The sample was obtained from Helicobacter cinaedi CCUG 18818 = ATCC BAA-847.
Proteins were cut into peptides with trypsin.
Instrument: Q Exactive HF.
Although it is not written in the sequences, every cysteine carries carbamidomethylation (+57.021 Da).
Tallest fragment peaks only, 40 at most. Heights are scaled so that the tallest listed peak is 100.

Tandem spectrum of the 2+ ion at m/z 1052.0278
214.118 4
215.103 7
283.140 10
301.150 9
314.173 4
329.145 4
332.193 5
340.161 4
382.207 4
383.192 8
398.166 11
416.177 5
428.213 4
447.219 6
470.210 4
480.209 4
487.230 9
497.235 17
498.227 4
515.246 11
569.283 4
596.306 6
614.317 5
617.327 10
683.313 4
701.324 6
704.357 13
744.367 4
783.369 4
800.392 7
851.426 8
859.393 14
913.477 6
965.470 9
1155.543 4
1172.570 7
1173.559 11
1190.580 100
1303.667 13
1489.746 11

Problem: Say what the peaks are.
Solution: y11 at 1190.580, b5-H2O at 497.235, y7 at 704.357, y12 at 1303.667, y11-NH3 at 1173.559, y13 at 1489.746, b5 at 515.246, int VNS-H2O at 283.140, y6 at 617.327, int VNS at 301.150, y9 at 965.470, int NSVW at 487.230, y8 at 851.426, y11-H2O at 1172.570, b7 at 800.392, b2 at 215.103, y4 at 447.219, b6-H2O at 596.306, b8 at 913.477, int DVNS at 416.177, b6 at 614.317, y3 at 332.193, b3 at 314.173, int VN at 214.118, b7-NH3 at 783.369, b4 at 428.213, int PQN at 340.161, int DVN at 329.145

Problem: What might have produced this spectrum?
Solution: VDVNSVWIPQNFSGLDQGK (0.99)

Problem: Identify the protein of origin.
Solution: Molybdopterin oxidoreductase (HCCG_00966, A0ABN0BA10), residues 690 to 708 (other genes whose proteins hold it: 1).

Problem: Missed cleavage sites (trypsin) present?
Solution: None were missed.

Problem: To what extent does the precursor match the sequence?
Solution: That is an error of -1.1 ppm, since the calculated m/z is 1052.0289.